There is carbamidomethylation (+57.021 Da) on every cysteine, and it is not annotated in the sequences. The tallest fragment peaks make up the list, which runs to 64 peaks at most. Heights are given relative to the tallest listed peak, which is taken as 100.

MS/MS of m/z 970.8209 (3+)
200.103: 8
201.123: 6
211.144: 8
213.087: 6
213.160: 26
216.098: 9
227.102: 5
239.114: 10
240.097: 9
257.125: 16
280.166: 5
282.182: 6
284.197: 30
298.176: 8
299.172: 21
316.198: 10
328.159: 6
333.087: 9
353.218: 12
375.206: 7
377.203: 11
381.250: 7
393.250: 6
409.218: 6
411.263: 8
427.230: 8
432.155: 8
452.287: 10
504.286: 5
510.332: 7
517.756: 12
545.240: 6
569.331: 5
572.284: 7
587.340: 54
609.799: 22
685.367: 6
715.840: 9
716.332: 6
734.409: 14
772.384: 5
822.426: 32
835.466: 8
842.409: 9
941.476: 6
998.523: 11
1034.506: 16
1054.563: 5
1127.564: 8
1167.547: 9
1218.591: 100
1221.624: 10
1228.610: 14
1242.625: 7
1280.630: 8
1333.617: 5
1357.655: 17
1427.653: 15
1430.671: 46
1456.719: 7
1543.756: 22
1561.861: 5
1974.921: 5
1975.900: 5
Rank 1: VAQQPLSLVGCDVLPDPSPDHLYSFR
Reliability: 90%
Modified residues: only the fixed ones | Calculated monoisotopic mass: 2909.4382 Da | Error: +0.9 ppm | Bond coverage: 11 of 25 | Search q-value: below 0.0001 | Species: Mus musculus | Order not shown by the fragments: V1-Q3, P5-V13, P17-S18, P19-D20, S24-R26
What each peak is:
mz,ion
200.103,int AQ
201.123,int LS
211.144,int PL
213.087,int PD
257.125,int QQ
280.166,int PLS-18
298.176,int PLS
299.172,b3
328.159,int AQQ
333.087,int GCD
409.218,y3
411.263,int PLSL
427.230,b4
432.155,int VGCD
510.332,int PLSLV
517.756,y8^2
572.284,y4
609.799,y10^2
685.367,y5
715.840,y12^2
772.384,y13^2
822.426,y6
1034.506,y8
1218.591,y10
1242.625,y22^2
1333.617,y11
1430.671,y12
1543.756,y13
Another precursor seems to contribute: VLALSVETEYTFPLTEK [z=2] - b2 213.160, b3 284.197, y3 377.203, y5 587.340, y6 734.409, y8 998.523, y9 1127.564, y10 1228.610, y11 1357.655, y12 1456.719

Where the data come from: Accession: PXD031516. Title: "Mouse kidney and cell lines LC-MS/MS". Species sampled: Mus musculus. Conditions of this sample: genotype: wild type. Proteins were proteolysed with trypsin. Fragmentation: HCD.